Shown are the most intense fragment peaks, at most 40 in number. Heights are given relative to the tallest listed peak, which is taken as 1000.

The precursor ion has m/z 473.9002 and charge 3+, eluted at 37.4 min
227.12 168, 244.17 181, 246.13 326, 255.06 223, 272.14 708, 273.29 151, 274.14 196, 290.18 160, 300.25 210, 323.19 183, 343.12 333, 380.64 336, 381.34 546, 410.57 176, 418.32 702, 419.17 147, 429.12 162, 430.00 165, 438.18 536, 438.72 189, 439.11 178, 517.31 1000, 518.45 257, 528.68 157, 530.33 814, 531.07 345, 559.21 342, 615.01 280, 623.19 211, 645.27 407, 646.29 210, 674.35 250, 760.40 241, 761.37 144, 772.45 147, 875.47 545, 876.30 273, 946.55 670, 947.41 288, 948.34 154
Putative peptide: SSWLADDKVQDR [very strong, 99%]
Mods: none; Calculated mass: 1418.6790 Da; Matched intensity: 56%; Backbone bonds with an ion: 8 of 11; Observed mass: 1418.679 Da
Ions assigned: 290.18 [y2+], 418.32 [y3+], 517.31 [y4+], 645.27 [y5+], 323.19 [y5++], 760.40 [y6+], 380.64 [y6++], 875.47 [y7+], 438.18 [y7++], 946.55 [y8+], 530.33 [y9++], 623.19 [b11++ or y10++], 419.17 [y3+ iso1], 518.45 [y4+ iso1], 646.29 [y5+ iso1], 761.37 [y6+ iso1], 876.30 [y7+ iso1], 947.41 [y8+ iso1]

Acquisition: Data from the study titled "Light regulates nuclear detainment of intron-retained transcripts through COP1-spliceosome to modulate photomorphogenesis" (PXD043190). Taxon: Arabidopsis thaliana. Conditions of this sample: genotype: DCS6 overexpression (YFP tag); treatment: immunoprecipitation bait DCS6 (YFP tag). The peptides come from proteins digested with trypsin. Instrument: Orbitrap Fusion; fragmentation: HCD. MS2 resolution: low (0.5 m/z tolerance).